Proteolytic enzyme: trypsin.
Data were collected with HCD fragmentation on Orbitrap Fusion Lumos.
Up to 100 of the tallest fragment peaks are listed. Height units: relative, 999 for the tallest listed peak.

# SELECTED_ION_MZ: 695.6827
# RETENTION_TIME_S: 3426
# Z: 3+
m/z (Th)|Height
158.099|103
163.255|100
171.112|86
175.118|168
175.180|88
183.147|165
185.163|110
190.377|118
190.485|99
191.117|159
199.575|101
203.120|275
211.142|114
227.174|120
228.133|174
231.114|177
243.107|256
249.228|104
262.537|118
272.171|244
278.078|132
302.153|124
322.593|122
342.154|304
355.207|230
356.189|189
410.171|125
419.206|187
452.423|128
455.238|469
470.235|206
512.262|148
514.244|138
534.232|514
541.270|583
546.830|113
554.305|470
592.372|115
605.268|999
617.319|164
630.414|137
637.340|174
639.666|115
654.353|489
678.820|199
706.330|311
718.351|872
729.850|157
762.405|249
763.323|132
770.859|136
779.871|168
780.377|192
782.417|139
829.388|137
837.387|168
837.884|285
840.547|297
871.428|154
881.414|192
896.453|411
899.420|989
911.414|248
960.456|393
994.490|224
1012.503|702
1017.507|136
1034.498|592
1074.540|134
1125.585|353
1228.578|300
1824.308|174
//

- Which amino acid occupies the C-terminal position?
  Residue: arginine (R).

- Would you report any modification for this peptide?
  Yes, it has oxidation on M16.

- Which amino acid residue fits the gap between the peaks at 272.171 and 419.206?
  The observed gap, 147.035, agrees with the residue mass of methionine (M) with oxidation, 147.035.

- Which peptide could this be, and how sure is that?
  GFHLVTDEILNQLADM[Oxidation]PR, 0.99

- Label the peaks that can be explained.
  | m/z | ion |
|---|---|
| 175.118 | y1 |
| 227.174 | internal-IL |
| 228.133 | internal-LN |
| 243.107 | internal-NQ |
| 272.171 | y2 |
| 342.154 | b3 |
| 355.207 | y3-CH4SO |
| 356.189 | internal-LNQ |
| 419.206 | y3 |
| 455.238 | b4 |
| 470.235 | y4-CH4SO |
| 534.232 | y4 |
| 541.270 | y5-CH4SO |
| 554.305 | b5 |
| 605.268 | y5 |
| 637.340 | b6-H2O |
| 654.353 | y6-CH4SO |
| 718.351 | y6 |
| 782.417 | y7-CH4SO |
| 829.388 | y7-NH3 |
| 871.428 | a8 |
| 881.414 | b8-H2O |
| 896.453 | y8-CH4SO |
| 899.420 | b8 |
| 960.456 | y8 |
| 994.490 | b9-H2O |
| 1012.503 | b9 |
| 1125.585 | b10 |